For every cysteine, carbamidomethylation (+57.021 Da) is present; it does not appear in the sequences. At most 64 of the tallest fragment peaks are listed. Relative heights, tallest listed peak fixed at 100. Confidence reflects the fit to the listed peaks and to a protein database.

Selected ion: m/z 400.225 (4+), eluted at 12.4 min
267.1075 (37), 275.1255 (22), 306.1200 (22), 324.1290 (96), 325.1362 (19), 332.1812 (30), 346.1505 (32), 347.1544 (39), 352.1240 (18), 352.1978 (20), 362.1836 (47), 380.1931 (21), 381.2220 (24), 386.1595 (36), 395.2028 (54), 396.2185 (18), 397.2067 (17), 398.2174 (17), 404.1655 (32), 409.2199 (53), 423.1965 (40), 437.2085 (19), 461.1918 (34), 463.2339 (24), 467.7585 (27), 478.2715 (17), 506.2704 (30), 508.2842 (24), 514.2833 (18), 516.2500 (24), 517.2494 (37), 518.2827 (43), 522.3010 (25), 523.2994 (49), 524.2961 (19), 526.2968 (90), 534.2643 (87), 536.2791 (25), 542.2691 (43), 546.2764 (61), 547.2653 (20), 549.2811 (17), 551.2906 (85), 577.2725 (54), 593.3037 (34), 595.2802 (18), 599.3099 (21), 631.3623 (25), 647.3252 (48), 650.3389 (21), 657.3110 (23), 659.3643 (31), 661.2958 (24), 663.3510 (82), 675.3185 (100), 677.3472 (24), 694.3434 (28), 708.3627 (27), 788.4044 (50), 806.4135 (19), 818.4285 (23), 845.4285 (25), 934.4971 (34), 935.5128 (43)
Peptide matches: {"KVADHIGTIHHEIK": "65%", "KVADHLGTIHHEIK": "25%"}
I/L variants: identical fragment masses.
Observed mass: 1596.871 Da
Annotation under the best match: int(ADH) (324.13) | y5++ (332.18) | b7-H2O++ (352.20) | int(HEI) (380.19) | b4-H2O (396.22) | b4-NH3 (397.21) | int(HHE) (404.17) | int(VADH) (423.20) | int(ADHI) (437.21) | y8++ (467.76) | y4-H2O (508.28) | int(IHHE) (517.25) | y9++ (524.30) | y4 (526.30) | b5-NH3 (534.26) | b5 (551.29) | y11++ (650.34) | y5 (663.35) | y12-NH3++ (677.35) | y8 (934.50) | b9 (935.51)

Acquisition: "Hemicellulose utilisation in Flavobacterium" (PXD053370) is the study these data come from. The sample comes from Flavobacterium sp. F52. Recorded for this sample: strain: DSM2064 (UW101); material: whole cells; medium: minimal A medium with xyloglucan. Proteins were cut into peptides with trypsin. The mass spectrometer was Orbitrap Fusion.